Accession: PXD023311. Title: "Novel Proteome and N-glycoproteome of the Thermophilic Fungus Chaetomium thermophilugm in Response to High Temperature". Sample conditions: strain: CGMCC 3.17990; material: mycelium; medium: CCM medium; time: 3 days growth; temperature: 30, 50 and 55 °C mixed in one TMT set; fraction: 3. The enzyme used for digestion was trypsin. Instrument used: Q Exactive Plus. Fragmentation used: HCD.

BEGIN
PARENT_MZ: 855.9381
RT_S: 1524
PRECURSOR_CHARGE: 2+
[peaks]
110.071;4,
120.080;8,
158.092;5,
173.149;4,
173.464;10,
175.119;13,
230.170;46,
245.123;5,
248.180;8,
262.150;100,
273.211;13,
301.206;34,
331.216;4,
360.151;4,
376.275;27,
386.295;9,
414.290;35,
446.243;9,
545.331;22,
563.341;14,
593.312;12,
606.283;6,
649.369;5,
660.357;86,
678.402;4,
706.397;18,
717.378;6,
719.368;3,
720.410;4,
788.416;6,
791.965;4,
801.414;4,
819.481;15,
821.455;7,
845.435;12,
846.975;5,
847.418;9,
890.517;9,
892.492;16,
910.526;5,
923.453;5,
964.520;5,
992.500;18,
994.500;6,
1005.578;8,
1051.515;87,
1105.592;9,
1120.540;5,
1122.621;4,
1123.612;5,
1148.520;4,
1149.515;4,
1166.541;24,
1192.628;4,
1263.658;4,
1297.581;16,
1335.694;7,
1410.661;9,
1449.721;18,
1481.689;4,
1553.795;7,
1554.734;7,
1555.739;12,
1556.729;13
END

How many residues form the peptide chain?
Its length is 15 residues.

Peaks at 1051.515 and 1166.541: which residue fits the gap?
The gap comes to 115.026. The residue that fits is asparagine (N) with deamidation, residue mass 115.027.

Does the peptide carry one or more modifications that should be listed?
Yes, the following: a TMT 6/10/11-plex tag on the N-terminus and deamidation on N4.

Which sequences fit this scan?
[TMT6plex]-ALMN[Deamidated]GAGFISAADSR
Confidence: 0.99

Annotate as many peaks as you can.
* 262.150 = y2
* 1051.515 = y11
* 660.357 = b4
* 230.170 = intact tag
* 414.290 = b2
* 301.206 = b1
* 1166.541 = y12
* 545.331 = b3
* 1449.721 = b13
* 992.500 = b8
* 1297.581 = y13
* 273.211 = a1
* 175.119 = y1
* 845.435 = b7
* 386.295 = a2
* 1105.592 = b9
* 1410.661 = y14
* 847.418 = p-NH3²⁺
* 120.080 = immonium F
* 788.416 = b6
* 717.378 = b5
* 606.283 = y6
* 994.500 = y10
* 158.092 = y1-NH3
* 923.453 = y9
* 245.123 = y2-NH3
* 1149.515 = y12-NH3
* 1192.628 = b10
* 360.151 = y3-NH3
* 1263.658 = b11
* 719.368 = y7

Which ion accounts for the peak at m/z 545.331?
m/z: 545.331 | Ion: b3 | Description: the first 3 residues (ALM), charge 1+

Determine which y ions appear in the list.
y1, y2, y6, y7, y9, y10, y11, y12, y13 and y14.